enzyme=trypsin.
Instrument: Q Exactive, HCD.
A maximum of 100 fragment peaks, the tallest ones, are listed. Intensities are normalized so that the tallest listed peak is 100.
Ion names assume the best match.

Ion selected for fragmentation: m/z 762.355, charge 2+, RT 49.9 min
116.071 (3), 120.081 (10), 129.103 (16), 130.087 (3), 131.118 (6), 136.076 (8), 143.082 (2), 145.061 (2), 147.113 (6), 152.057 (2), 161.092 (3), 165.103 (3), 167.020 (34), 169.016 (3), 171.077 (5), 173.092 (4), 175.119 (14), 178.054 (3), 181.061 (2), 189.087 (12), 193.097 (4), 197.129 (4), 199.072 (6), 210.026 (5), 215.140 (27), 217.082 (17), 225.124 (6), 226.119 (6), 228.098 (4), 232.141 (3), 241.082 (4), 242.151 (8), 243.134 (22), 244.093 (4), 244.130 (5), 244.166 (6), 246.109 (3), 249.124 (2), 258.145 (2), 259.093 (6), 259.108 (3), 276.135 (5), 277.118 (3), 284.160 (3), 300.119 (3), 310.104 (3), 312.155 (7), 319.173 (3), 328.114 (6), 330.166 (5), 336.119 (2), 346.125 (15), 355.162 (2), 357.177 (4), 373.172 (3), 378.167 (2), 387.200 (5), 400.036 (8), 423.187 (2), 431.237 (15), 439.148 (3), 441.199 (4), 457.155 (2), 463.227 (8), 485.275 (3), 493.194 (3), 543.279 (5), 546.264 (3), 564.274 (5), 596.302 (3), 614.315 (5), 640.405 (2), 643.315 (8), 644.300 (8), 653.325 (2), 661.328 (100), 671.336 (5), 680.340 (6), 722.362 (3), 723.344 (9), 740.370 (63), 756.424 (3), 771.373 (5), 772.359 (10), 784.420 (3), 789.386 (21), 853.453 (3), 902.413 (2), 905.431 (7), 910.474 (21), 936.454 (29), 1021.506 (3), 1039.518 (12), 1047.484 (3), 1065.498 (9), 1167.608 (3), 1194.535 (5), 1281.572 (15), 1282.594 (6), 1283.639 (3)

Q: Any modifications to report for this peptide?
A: No, there is none to report.

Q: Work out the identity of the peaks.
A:
mz,ion
175.119,y1 +R
232.141,y2 +G
319.173,y3 +S
463.227,y5 +GS
564.274,y6 +T
661.328,y7 +P
789.386,y8 +Q
936.454,y9 +F
1065.498,y10 +E
1194.535,y11 +E
1281.572,y12 +S
243.134,b2 +LE
330.166,b3 +S
546.264,y6-18
643.315,y7-18
644.300,y7-17
771.373,y8-18
772.359,y8-17
1047.484,y10-18
225.124,b2-18
312.155,b3-18
441.199,b4-18
215.140,a2
145.061,int. GS
189.087,int. ES-28
199.072,int. ES-18
217.082,int. ES
226.119,int. QP
228.098,int. TGS-18
241.082,int. EE-18
246.109,int. TGS
249.124,int. EF-28
259.093,int. EE
259.108,int. EF-18
276.135,int. FQ
277.118,int. EF
328.114,int. ESE-18
346.125,int. ESE
493.194,int. SEEF
120.081,immonium F

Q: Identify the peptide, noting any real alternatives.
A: LESEEFQPTGSSGR
Confidence in the match: almost certain